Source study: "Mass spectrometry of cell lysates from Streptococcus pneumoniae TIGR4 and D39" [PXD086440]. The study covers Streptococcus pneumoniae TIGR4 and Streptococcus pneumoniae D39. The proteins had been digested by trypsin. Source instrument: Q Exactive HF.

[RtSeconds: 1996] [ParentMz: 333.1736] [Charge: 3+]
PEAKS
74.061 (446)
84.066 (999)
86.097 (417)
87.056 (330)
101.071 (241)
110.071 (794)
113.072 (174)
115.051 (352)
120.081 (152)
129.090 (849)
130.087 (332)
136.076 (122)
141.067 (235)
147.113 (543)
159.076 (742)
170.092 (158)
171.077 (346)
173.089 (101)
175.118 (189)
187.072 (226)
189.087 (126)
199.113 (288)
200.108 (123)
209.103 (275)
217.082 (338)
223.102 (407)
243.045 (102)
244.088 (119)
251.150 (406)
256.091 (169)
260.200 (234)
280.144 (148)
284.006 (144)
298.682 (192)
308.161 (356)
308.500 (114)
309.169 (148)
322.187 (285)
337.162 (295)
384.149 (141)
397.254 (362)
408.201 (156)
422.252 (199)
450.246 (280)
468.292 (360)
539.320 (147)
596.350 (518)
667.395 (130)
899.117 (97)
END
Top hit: GGTDAGAAHLK
Conf.: almost certain
Modifications: none
Molecular formula: C41H68N14O15
Calculated mass: 996.4989 Da
Precursor mass error: +0.1 ppm
Explained intensity: 41%
Cleavages seen: 8 of 10
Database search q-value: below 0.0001
Protein: Glutamyl aminopeptidase PepA (pepA, A0A0H2ZP50)
Protein positions: 291-301
Marked peaks: 74.061 y1++, 86.097 immonium L/I, 87.056 a2, 110.071 immonium H, 115.051 b2, 130.087 y1-NH3, 147.113 y1, 260.200 y2, 298.682 y6++, 322.187 internal AHL, 337.162 internal GAAH, 384.149 b5-H2O, 397.254 y3, 468.292 y4, 539.320 y5, 596.350 y6, 667.395 y7